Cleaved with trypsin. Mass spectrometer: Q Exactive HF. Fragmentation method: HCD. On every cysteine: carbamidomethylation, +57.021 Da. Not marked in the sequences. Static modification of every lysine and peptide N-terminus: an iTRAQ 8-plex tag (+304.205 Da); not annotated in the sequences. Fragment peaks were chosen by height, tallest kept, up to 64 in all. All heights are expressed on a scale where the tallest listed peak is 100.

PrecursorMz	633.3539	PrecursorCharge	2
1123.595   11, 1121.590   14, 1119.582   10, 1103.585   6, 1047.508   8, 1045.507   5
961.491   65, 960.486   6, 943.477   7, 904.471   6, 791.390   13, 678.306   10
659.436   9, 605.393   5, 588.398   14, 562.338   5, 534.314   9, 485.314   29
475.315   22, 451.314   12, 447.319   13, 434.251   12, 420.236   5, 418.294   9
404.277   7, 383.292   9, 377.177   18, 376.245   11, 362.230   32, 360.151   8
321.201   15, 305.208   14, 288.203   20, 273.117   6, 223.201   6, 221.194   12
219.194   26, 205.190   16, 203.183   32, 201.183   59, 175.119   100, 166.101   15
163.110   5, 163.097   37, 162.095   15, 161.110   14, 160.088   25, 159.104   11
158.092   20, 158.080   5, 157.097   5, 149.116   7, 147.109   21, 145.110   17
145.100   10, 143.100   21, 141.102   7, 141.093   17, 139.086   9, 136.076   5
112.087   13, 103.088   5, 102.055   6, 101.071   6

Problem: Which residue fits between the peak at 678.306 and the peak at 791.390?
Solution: The gap comes to 113.084. The residue that fits is leucine or isoleucine (L/I), residue mass 113.084.

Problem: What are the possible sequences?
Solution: GLLATESDR [confident, 99%]

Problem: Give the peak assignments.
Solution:
immonium E: 102.055
immonium R-NH3: 112.087
y1-NH3: 158.092
y1: 175.119
y2-NH3: 273.117
y3-NH3: 360.151
b1: 362.230
y3: 377.177
a2: 447.319
b2: 475.315
b3: 588.398
b4: 659.436
y6: 678.306
y7: 791.390
y8: 904.471